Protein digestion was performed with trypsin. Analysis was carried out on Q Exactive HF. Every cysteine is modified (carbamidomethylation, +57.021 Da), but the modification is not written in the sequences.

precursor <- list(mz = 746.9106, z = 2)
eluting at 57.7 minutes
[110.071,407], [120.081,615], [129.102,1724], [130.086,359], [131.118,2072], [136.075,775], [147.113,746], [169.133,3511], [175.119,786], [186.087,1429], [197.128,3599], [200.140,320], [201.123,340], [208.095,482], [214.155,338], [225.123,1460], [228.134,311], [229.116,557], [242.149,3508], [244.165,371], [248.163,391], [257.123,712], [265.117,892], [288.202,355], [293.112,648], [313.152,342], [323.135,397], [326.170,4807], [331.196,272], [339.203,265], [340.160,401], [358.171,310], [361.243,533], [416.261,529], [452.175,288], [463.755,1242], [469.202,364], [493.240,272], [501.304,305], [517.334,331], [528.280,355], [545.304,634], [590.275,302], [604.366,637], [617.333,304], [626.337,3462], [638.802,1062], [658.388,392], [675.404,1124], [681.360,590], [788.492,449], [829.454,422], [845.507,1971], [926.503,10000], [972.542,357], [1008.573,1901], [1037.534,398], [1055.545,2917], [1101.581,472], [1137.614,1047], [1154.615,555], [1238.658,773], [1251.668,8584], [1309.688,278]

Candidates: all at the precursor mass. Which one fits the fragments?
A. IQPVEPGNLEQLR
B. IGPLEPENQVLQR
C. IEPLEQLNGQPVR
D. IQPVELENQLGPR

IQPVEPGNLEQLR, option A.

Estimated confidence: almost certain, 99%
Ion assignments: internal PV-CO (169.133) | y1 (175.119) | internal PV (197.128) | internal NL-CO (200.140) | internal VE-CO (201.123) | a2 (214.155) | b2-NH3 (225.123) | internal NL (228.134) | internal VE (229.116) | b2 (242.149) | y2 (288.202) | internal PVE (326.170) | b3 (339.203) | y3 (416.261) | y8^2 (463.755) | y9^2 (528.280) | y4 (545.304) | y11-H2O^2 (617.333) | y11^2 (626.337) | y5 (658.388) | y12-H2O^2 (681.360) | y7 (829.454) | y8 (926.503) | y9-H2O (1037.534) | y9 (1055.545) | y10 (1154.615) | y11 (1251.668)
Likely co-fragmented peptide: ANATEYGLASGVLTK/2 at m/z 747.89, with y1 (147.113) | b2 (186.087) | b3 (257.123) | b4 (358.171) | y3 (361.243) | y5 (517.334) | y6 (604.366) | y7 (675.404) | y8 (788.492) | y9 (845.507) | y10 (1008.573) | y11 (1137.614) | y12 (1238.658)